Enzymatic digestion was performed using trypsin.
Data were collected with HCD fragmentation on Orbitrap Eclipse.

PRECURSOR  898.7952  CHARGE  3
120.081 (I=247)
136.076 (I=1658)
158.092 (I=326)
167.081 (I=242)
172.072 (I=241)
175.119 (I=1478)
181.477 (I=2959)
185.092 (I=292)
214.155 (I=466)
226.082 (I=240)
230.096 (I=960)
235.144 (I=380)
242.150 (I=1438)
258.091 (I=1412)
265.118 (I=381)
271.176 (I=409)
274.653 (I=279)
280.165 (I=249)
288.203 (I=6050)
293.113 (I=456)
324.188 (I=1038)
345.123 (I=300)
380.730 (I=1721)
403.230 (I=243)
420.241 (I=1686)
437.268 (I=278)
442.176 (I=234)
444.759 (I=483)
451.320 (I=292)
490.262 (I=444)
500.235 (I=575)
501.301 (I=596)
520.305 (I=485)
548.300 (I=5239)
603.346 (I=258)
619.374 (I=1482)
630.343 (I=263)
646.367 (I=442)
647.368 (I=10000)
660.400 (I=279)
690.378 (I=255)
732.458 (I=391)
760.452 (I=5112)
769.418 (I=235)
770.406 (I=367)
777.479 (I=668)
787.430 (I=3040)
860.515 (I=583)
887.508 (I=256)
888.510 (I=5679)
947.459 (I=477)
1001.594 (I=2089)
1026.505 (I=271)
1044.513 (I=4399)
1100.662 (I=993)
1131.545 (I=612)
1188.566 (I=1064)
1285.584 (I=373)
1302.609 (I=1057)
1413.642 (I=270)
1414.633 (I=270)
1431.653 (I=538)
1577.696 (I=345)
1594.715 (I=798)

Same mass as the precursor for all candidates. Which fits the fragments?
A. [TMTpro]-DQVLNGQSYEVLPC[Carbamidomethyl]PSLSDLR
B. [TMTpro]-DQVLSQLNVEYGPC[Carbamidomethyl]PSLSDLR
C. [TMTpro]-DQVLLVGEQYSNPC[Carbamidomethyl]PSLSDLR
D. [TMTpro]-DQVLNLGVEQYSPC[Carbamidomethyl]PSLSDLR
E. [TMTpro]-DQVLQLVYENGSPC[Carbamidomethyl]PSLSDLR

Result: E, [TMTpro]-DQVLQLVYENGSPC[Carbamidomethyl]PSLSDLR. Compare the matched b and y ions: 13 for A, 13 for B, 13 for C, 14 for D and 21 for E.

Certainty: 99%
Assigned peaks:
mz,ion
175.119,y1
288.203,y2
403.230,y3
490.262,y4
603.346,y5
690.378,y6
787.430,y7
947.459,y8
1044.513,y9
1131.545,y10
1188.566,y11
1302.609,y12
1431.653,y13
1594.715,y14
420.241,b1
548.300,b2
647.368,b3
760.452,b4
888.510,b5
1001.594,b6
1100.662,b7
158.092,y1-NH3
271.176,y2-NH3
769.418,y7-H2O
770.406,y7-NH3
1026.505,y9-H2O
1285.584,y12-NH3
1413.642,y13-H2O
1414.633,y13-NH3
1577.696,y14-NH3
630.343,b3-NH3
520.305,a2
619.374,a3
732.458,a4
860.515,a5
167.081,internal SP-H2O
172.072,internal NG
185.092,internal SP
214.155,internal LQ-CO
230.096,internal PC[Carbamidomethyl]-CO
242.150,internal LQ
258.091,internal PC[Carbamidomethyl]
265.118,internal YE-CO
293.113,internal YE
345.123,internal SPC[Carbamidomethyl]
442.176,internal SPC[Carbamidomethyl]P
500.235,internal PSLSD
136.076,Y immonium